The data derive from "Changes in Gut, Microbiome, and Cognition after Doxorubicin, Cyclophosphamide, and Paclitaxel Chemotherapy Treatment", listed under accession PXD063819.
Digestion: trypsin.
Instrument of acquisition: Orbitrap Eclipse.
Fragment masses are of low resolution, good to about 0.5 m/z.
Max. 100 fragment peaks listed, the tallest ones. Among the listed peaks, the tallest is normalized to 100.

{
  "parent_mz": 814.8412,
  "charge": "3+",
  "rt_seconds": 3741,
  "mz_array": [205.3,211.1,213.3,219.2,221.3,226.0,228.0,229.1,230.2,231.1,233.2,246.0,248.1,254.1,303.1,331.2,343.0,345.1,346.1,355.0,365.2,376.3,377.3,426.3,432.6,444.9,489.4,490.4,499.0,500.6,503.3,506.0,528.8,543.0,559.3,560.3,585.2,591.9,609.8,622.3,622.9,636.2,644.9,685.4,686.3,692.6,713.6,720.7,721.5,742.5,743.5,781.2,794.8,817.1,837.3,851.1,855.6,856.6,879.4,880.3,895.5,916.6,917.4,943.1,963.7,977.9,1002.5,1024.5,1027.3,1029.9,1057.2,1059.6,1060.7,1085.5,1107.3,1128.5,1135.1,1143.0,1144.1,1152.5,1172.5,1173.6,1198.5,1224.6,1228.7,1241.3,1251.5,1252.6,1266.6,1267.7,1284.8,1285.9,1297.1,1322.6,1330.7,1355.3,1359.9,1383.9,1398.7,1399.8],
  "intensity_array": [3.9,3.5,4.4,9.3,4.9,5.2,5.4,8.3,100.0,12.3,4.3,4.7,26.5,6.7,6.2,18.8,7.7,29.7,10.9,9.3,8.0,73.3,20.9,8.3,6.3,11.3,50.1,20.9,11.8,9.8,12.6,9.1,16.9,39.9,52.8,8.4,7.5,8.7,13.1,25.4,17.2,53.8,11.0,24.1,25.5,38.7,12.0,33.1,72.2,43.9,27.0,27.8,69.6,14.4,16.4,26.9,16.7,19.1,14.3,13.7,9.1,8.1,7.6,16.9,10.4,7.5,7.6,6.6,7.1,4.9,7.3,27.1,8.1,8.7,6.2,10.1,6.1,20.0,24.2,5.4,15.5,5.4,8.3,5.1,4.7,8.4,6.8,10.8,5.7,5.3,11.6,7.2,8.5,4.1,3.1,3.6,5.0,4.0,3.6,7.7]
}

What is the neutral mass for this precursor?
Taking the proton mass 1.00728 off the m/z and then multiplying by 3 gives 2441.502 Da.

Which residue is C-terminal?
Lysine, symbol K.

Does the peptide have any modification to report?
Yes, the following: a TMT 6/10/11-plex tag on the N-terminus, a TMT 6/10/11-plex tag on K4 and a TMT 6/10/11-plex tag on K16.

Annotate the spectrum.
376.3 y1 +K(tmt), 489.4 y2 +I, 685.4 y4 +PV, 742.5 y5 +G, 855.6 y6 +L, 1002.5 y7 +F, 1059.6 y8 +G, 943.1 y13^2, 331.2 b1 +(tmt)-T, 559.3 b3 +ID, 916.6 b4 +K(tmt), 543.0 b6^2 +PA, 636.2 b7^2 +W, 1383.9 b8 +L, 692.6 b8^2, 720.7 b9^2 +G, 794.8 b10^2 +F, 851.1 b11^2 +L, 879.4 b12^2 +G, 426.3 b2-H2O, 1252.6 b7-H2O, 377.3 y1 M+1, 490.4 y2 M+1, 560.3 b3 M+1, 743.5 y5 M+1, 1060.7 y8 M+1

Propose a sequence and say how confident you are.
(tmt)-TIDK(tmt)PAWLGFLGPVIK(tmt)
Assignment confidence: almost certain

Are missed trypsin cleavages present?
The peptide contains none.

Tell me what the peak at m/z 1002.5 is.
The ion observed at m/z 1002.5 is y7. It represents the last 7 residues (FLGPVIK), charge 1+.

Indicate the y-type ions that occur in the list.
y1, y2, y4, y5, y6, y7, y8 and y13.